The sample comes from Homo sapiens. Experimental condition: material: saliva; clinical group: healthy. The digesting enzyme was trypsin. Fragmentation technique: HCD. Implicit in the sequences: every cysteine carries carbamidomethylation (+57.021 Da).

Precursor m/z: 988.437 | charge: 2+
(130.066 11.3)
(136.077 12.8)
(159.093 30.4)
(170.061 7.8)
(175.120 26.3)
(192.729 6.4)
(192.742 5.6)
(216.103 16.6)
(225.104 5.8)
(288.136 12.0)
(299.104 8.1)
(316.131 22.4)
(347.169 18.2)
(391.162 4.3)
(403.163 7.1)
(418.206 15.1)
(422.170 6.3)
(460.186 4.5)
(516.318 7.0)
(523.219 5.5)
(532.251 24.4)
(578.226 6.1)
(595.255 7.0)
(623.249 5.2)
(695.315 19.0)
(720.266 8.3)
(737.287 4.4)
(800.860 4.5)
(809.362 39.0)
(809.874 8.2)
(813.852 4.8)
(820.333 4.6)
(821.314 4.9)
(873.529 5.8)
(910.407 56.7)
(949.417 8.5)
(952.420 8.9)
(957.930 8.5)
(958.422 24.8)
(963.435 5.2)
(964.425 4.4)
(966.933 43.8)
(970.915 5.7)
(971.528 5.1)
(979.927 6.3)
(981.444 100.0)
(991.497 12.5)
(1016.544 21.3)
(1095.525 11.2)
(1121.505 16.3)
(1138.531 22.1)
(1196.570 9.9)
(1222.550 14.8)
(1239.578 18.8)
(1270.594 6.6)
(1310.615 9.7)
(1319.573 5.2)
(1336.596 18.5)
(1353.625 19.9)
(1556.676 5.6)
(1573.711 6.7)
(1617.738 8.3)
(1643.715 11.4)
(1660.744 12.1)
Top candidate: WESGYNTR(cit)ATNYNAGDR (high)
Modifications: citrullination on R8 | Monoisotopic mass: 1974.8456 Da | Bonds covered: 14 of 16 | Protein match: Lysozyme C (LYZ, P61626) | Residues: 52-68 | Taxon: Homo sapiens | Observed mass: 1974.859 Da
Identified fragments: {"imm(Y)": 136.077, "imm(W)": 159.093, "y1+": 175.120, "a2+": 288.136, "b2+": 316.131, "y3+": 347.169, "b3+": 403.163, "y4+": 418.206, "internal-SGYN": 422.170, "b4+": 460.186, "y5+": 532.251, "a5+": 595.255, "b5+": 623.249, "y6+": 695.315, "b6-NH3+": 720.266, "b6+": 737.287, "y7+": 809.362, "b7-H2O+": 820.333, "b7-NH3+": 821.314, "y8+": 910.407, "y9-H2O+": 963.435, "y9-NH3+": 964.425, "precursor-NH3++": 979.927, "y9+": 981.444, "y10-NH3+": 1121.505, "y10+": 1138.531, "y11-NH3+": 1222.550, "y11+": 1239.578, "y12-NH3+": 1336.596, "y12+": 1353.625, "y14-NH3+": 1556.676, "y14+": 1573.711, "y15-NH3+": 1643.715, "y15+": 1660.744}